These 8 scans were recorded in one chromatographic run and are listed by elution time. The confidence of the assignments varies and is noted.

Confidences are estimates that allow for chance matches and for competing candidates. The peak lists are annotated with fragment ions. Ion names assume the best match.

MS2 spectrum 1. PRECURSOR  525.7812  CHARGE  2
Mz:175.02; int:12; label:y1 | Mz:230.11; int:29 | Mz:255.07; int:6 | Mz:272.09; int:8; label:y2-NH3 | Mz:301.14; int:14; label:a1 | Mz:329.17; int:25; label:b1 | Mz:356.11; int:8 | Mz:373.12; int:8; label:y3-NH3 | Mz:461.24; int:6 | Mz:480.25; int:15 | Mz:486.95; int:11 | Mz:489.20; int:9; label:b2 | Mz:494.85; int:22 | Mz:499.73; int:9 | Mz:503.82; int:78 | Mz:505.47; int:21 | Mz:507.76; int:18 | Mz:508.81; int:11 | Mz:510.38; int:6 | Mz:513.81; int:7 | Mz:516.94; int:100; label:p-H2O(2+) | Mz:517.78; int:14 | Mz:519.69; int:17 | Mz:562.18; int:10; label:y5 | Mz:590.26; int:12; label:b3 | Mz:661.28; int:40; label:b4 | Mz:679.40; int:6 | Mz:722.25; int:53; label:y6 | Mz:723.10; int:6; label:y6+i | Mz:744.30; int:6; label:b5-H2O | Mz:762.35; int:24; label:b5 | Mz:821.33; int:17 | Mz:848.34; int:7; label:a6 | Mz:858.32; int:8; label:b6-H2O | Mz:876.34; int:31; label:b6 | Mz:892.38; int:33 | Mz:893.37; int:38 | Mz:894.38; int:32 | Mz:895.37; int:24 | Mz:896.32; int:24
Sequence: [+229.1629]-VC[+57.0215]TATNR (0.99)
Mass error: -1.2 ppm
Intensity explained: 45%
Taxon: Mus musculus
Peptide ends: one end was not made by the enzyme

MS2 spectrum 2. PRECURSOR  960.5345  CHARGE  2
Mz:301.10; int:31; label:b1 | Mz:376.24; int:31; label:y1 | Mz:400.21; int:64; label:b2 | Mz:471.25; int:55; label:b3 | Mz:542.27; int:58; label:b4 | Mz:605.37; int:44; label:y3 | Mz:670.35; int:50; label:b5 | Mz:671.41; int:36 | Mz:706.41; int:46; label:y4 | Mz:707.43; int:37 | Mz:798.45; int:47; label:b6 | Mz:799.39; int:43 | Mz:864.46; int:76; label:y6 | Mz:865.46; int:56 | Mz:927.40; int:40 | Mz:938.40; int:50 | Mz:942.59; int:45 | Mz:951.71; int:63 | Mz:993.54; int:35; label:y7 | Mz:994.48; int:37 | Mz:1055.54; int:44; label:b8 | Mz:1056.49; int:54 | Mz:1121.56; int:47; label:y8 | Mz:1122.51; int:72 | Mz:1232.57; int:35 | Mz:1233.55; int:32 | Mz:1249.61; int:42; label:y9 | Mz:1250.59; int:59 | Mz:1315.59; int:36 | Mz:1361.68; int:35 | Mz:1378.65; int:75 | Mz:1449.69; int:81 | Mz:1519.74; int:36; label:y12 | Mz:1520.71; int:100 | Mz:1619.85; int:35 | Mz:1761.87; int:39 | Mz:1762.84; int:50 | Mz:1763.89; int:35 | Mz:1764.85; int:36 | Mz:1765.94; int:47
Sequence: [+229.1629]-AVAAQQQESATTQK[+229.1629] isolated at M+1 (0.75); else [+229.1629]-AVAAQQQ[+0.9840]ESATTQK[+229.1629] (0.10); else [+229.1629]-AVAAQQ[+0.9840]QESATTQK[+229.1629] (0.10)
Taxon: Mus musculus

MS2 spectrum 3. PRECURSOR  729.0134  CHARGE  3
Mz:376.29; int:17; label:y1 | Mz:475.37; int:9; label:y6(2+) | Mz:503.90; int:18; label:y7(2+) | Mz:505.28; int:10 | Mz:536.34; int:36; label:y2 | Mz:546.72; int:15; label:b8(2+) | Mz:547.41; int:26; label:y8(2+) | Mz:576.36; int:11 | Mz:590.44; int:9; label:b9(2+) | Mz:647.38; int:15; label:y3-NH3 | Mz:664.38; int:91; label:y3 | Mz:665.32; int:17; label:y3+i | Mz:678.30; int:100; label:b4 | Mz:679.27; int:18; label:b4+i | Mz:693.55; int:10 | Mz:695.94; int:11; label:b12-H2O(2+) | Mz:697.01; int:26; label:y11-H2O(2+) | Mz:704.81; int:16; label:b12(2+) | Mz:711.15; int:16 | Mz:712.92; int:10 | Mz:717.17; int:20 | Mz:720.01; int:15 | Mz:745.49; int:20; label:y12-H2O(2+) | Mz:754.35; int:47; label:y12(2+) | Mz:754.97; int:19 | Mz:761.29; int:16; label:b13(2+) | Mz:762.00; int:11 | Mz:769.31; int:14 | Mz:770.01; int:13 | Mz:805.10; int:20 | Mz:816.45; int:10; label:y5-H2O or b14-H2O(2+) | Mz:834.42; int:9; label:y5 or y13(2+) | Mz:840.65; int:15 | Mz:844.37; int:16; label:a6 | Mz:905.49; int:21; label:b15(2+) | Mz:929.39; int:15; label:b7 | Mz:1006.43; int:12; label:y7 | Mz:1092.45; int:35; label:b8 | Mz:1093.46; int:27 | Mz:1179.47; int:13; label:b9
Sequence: [+229.1629]-C[+57.0215]GAC[+57.0215]PPGYSGN[+0.9840]GIQC[+57.0215]K[+229.1629] (0.98)
Mass error: +0.7 ppm
Intensity explained: 75%
Taxon: Mus musculus

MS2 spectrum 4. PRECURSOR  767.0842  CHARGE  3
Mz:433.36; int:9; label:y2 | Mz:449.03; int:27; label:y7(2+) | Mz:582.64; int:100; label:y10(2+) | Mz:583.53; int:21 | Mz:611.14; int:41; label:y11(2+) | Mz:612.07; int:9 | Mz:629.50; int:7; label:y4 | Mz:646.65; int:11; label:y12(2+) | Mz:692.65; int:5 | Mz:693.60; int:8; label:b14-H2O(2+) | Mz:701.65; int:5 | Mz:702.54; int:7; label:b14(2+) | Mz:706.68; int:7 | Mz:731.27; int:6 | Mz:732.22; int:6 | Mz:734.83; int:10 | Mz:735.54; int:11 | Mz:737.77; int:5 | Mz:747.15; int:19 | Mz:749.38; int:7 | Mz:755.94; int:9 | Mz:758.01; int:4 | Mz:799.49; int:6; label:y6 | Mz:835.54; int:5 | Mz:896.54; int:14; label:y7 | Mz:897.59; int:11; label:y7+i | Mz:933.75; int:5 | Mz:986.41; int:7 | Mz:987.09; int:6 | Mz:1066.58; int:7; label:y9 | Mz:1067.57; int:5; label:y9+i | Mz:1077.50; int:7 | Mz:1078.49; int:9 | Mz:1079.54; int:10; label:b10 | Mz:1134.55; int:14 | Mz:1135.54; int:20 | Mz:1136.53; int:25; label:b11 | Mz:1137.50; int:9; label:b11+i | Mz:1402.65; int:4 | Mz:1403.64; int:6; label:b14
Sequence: [+229.1629]-VGPP[+15.9949]GPSGNAGPP[+15.9949]GPP[+15.9949]GPVGK[+229.1629] (0.65)

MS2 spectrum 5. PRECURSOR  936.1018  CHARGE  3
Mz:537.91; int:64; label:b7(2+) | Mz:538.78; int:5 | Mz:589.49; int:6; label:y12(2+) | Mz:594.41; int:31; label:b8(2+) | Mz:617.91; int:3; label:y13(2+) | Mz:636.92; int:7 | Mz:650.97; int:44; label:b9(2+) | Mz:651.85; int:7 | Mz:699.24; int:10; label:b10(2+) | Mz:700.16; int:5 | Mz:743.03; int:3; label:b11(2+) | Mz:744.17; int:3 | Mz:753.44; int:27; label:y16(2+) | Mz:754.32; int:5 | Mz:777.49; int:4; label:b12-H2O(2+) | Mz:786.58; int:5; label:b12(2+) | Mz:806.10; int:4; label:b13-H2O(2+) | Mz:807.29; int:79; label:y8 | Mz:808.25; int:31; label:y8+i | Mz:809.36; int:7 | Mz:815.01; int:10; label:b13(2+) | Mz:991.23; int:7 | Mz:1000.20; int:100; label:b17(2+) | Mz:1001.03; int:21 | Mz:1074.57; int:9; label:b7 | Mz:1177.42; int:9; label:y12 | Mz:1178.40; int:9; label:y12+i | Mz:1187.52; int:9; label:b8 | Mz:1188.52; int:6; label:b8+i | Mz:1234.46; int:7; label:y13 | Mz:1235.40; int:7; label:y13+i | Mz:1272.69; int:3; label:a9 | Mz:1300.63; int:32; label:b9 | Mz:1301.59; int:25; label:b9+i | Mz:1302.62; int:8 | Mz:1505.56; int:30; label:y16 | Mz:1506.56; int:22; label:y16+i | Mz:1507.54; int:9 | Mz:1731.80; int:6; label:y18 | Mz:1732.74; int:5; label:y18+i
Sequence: [+229.1629]-RGVC[+57.0215]C[+57.0215]PDLLPSSGPGTDPC[+57.0215]GSSSGR isolated at M+1 (0.90)
Intensity explained: 88%
Taxon: Mus musculus

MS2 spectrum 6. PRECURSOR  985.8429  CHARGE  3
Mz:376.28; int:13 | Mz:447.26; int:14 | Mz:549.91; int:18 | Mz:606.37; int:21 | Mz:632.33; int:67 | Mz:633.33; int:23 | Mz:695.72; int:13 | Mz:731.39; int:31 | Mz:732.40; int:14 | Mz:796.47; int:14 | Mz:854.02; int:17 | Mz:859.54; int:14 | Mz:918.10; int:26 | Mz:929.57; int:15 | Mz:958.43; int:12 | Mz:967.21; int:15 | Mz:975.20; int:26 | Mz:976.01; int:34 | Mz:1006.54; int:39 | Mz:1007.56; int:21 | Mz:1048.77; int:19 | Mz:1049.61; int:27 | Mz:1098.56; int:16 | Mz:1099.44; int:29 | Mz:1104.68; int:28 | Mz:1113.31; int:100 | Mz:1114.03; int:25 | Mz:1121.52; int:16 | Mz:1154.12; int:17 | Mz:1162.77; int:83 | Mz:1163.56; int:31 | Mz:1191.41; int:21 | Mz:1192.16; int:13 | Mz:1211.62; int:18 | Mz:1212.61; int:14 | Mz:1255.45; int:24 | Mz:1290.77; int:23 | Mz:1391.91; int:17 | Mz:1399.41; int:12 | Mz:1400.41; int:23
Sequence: unknown

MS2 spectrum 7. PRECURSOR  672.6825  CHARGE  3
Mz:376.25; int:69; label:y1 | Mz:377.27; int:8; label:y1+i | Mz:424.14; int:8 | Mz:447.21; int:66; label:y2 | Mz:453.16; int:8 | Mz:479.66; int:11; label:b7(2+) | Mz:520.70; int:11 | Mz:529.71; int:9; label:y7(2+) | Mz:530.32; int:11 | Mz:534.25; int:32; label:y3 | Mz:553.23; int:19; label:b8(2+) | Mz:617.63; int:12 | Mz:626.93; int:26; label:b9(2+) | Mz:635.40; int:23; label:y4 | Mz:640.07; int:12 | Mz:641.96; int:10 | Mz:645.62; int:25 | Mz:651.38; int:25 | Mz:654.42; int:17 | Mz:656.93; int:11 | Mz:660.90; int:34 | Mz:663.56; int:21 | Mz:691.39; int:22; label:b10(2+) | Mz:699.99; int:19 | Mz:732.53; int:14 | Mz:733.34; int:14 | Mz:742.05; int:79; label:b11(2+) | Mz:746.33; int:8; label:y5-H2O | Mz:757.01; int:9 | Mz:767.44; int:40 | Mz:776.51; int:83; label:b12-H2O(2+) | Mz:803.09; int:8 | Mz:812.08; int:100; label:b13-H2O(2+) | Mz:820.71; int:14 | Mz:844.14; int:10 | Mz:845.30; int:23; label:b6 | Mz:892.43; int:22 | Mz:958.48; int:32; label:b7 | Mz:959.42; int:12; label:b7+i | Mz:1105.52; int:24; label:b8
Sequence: [+229.1629]-ADDNSLLFM[+15.9949]ETSAK[+229.1629] (0.99)
Mass error: -1.5 ppm
Intensity explained: 65%
Peptide ends: one end was not made by the enzyme

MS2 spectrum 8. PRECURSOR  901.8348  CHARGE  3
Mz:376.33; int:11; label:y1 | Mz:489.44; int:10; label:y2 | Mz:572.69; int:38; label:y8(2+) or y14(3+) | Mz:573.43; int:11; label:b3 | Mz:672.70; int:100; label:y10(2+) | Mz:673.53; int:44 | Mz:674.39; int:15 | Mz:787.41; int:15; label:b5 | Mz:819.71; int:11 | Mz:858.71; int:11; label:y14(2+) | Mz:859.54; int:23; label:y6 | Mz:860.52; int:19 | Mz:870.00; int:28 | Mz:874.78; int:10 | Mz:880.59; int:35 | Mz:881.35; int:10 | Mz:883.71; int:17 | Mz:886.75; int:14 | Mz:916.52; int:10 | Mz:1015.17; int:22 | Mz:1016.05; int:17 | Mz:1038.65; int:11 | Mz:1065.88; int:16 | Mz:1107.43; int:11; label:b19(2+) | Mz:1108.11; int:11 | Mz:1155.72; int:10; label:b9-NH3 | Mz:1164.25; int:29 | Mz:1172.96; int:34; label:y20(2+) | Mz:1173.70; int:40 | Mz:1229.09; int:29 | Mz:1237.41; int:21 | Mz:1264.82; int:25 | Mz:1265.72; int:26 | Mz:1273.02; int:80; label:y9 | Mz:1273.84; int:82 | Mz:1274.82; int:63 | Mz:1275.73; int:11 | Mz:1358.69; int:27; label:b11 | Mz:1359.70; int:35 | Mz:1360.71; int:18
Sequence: [+229.1629]-QSQTLQASVADAEQRGELALK[+229.1629] isolated at M+2 (0.90); else [+229.1629]-QSQTLQ[+0.9840]ASVADAEQRGELALK[+229.1629] isolated at M+1 (0.10)
Intensity explained: 36%
Taxon: Mus musculus

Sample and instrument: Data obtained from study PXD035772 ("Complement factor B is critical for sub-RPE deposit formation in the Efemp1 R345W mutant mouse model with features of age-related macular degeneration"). The biological material was derived from Mus musculus. Whole eyes minus lens; reduction, alkylation, ethanol-chloroform precipitation, trypsin digestion, TMT11 labelling, pooled, high-pH reversed-phase fractionation into 12 fractions, SPS-MS3 on Orbitrap Fusion Lumos. The protease here was trypsin. Tandem mass spectra were obtained on Orbitrap Fusion Lumos by means of CID fragmentation. Expect fragment mass errors of up to 0.5 m/z.